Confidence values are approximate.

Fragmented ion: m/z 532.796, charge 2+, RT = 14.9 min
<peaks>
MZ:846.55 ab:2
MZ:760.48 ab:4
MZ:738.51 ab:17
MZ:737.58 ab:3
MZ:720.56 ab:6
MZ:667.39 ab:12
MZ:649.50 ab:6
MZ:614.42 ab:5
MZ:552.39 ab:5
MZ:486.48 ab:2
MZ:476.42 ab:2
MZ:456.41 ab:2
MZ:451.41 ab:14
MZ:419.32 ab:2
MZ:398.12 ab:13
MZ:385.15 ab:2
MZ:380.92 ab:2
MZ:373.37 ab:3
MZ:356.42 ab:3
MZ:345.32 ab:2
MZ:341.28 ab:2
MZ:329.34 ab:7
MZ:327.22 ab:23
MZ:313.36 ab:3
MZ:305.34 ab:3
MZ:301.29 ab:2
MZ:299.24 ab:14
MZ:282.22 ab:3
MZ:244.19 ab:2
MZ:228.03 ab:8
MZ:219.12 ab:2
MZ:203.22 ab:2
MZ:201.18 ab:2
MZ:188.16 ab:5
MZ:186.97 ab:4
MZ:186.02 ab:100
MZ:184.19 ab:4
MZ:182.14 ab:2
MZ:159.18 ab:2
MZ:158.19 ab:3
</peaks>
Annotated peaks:
y1 451.41
y2 552.39
y3 667.39
y4 738.51
b2 228.03
b3 327.22
b4 398.12
b6 614.42
y3-18 649.50
y4-18 720.56
a3 299.24
Peptide: [+42.0106]-ANVADTK[+304.2054] 99%
Modified residues: acetylation on the N-terminus and an iTRAQ 8-plex tag on K7 | Chemical formula: C38[13C]7H77N12[15N]O16 | From protein: DnaJ homolog subfamily A member 2 (Dnaja2, O35824) | Location: 2-8 | Observed mass: 1063.577 Da | Stretches of unproven order: A1-N2

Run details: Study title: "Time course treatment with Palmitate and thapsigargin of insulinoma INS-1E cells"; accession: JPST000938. Origin (species): Rattus rattus. Sample details: material: INS-1E insulinoma cells; strain: INS-1E. Proteins were digested with trypsin. MS/MS on LTQ Orbitrap Velos, fragmentation by CID. Low-resolution MS/MS; allow 0.5 m/z on fragment masses.